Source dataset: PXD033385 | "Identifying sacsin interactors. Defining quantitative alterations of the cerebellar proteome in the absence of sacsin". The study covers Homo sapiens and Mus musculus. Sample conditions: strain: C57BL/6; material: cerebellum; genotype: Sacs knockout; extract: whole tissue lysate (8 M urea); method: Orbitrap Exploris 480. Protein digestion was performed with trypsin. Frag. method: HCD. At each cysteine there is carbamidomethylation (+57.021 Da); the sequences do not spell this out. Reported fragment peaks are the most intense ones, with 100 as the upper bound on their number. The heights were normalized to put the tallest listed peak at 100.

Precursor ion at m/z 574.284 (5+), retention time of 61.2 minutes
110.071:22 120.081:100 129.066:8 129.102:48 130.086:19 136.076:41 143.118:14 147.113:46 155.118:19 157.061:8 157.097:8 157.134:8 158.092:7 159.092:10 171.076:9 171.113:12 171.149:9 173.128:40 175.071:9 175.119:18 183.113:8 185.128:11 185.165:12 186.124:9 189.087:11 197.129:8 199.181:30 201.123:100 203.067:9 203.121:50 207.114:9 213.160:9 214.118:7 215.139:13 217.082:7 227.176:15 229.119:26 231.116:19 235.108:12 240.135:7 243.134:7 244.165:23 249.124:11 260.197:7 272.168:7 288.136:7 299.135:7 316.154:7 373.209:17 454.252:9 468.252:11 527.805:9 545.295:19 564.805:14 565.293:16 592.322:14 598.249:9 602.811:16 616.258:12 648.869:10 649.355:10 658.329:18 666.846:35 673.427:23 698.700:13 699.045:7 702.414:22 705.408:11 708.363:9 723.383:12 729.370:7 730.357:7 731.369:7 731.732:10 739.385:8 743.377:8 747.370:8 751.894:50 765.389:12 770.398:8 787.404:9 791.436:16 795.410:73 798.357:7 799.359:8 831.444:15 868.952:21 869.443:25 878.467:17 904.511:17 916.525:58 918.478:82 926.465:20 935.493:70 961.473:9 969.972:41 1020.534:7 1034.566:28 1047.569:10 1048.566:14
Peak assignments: [(175.119, "y1 +R"), (545.295, "y8^2+"), (602.811, "y9^2+ +D"), (666.846, "y10^2+ +Q"), (723.383, "y11^2+ +I"), (751.894, "y12^2+ +G"), (795.410, "y13^2+ +S"), (868.952, "y14^2+ +F"), (926.465, "y15^2+ +D"), (969.972, "y16^2+ +S"), (189.087, "b2 +TS"), (616.258, "b6"), (158.092, "y1-NH3"), (658.329, "y10-NH3^2+"), (743.377, "y12-NH3^2+"), (961.473, "y16-NH3^2+"), (171.076, "b2-H2O"), (598.249, "b6-H2O"), (798.357, "b8-H2O"), (799.359, "b8-NH3"), (299.135, "int. PSN"), (110.071, "immonium H"), (120.081, "immonium F")]
Sequence: TSEPSNLSISDFSGIQDELHHLRER, probability 0.99
Monoisotopic mass: 2866.3846 Da; Intensity explained: 28%; Cleavages seen: 12 of 24; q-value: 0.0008; Protein: Coiled-coil domain-containing protein 136 (Ccdc136, Q3TVA9); Residues: 205-229; Species: Mus musculus; Observed mass: 2866.384 Da; Residues the ladder does not order: T1-S2, E3-N6, L7-I9, E18-E24